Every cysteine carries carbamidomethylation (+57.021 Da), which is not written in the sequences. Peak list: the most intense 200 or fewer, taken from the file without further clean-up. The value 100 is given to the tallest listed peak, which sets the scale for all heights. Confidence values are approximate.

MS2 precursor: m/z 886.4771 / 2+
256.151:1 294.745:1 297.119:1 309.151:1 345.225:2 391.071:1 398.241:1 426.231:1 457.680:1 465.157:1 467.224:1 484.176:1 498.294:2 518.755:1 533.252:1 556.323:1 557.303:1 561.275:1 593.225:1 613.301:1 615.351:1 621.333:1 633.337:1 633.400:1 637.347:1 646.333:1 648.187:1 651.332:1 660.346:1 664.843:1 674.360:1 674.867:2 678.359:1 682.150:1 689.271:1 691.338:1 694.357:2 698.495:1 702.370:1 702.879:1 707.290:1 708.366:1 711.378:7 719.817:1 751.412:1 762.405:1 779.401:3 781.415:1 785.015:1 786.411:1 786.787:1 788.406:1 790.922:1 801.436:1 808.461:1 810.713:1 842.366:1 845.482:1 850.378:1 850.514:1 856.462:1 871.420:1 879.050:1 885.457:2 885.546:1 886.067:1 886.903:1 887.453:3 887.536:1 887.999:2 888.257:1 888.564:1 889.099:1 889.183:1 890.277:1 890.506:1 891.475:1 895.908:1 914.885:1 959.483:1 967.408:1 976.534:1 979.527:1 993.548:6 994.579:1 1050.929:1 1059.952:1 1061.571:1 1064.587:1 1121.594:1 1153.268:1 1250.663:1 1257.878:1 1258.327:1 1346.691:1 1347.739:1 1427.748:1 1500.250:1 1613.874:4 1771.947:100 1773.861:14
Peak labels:
y3	345.225
y5	557.303
y7	711.378
y10	993.548
y11	1064.587
y12	1121.594
y15(2+)	702.370
y17	1613.874
b5	426.231
b8	708.366
b9	779.401
b12	1061.571
y7-17	694.357
b7-18	633.337
b8-17	691.338
a5	398.241
a9	751.412
precursor	1771.947
Candidate peptides:
  TGPIGPQGAPGKPGPDGLR (strong)
Formula: C77H126N24O24; Mass error: +1.1 ppm; Cleavages seen: 9 of 18; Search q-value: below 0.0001; Source protein: Collagen alpha-1(V) chain (Col5a1, O88207); Species: Mus musculus; Precursor neutral mass: 1770.940 Da

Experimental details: organism=Mus musculus. Recorded for this sample: material: bone marrow myeloma cells; treatment: immunoprecipitation with anti-YBX1 antibody; extract: YBX1 immunoprecipitate, in-gel trypsin digest. Digested with trypsin. Fragmentation by CID; spectra measured on Q Exactive HF.